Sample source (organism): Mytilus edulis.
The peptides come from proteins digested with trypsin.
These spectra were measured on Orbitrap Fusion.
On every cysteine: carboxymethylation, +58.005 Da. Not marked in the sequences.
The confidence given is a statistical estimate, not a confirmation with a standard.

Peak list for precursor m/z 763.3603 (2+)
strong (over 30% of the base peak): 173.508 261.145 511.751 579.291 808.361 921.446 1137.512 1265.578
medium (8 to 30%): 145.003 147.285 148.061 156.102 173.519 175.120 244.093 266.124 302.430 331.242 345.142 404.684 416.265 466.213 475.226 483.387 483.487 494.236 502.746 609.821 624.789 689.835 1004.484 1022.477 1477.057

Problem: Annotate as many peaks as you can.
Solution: 148.06 [y1], 244.09 [internal-DQ], 261.15 [y2], 266.12 [b2], 345.14 [internal-TDQ], 404.68 [b7++], 502.75 [b9-H2O++], 511.75 [b9++], 579.29 [b5], 689.84 [b12++], 808.36 [b7], 921.45 [b8], 1004.48 [b9-H2O], 1137.51 [b10], 1265.58 [b11]

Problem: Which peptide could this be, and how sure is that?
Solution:
#1 HQEALNDLTDQLE, 0.99